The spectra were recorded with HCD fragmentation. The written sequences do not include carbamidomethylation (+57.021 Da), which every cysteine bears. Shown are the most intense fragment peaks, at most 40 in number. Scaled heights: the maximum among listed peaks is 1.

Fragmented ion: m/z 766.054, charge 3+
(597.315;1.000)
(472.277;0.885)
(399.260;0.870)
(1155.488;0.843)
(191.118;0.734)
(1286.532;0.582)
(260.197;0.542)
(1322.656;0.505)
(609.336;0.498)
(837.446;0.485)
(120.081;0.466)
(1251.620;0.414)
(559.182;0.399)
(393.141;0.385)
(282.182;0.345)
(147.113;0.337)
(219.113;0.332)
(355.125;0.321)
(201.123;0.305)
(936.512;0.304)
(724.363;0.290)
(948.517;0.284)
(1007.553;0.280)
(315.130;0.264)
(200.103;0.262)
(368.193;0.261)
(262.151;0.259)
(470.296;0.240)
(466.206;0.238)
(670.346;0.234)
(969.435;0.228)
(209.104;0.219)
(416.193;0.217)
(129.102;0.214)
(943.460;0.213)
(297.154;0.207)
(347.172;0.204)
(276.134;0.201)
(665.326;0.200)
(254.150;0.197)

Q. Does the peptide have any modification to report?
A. No.

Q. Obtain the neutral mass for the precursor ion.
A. Applying (m/z − 1.00728) × 3 yields 2295.140 Da.

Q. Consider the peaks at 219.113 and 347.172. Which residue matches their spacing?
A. The step is 128.059; glutamine (Q) has residue mass 128.059 and matches it.

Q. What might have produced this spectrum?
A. AFQSLLDAQADEAVLDHPDLK
ID confidence: 0.99

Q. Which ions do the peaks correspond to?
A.
imm. F	120.08
y1-H2O	129.10
y1	147.11
a2	191.12
internal AQ	200.10
internal SL	201.12
b2	219.11
y2	260.20
internal FQ	276.13
internal DAQ	315.13
b3	347.17
b4-H2O	416.19
y4	472.28
y5	609.34
y6	724.36
y7	837.45
y8	936.51
y9	1007.55
y11	1251.62
y12	1322.66

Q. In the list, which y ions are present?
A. y1, y2, y4, y5, y6, y7, y8, y9, y11 and y12.

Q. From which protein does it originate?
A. COMM domain-containing protein 3 (COMMD3, Q9UBI1), residues 32 to 52.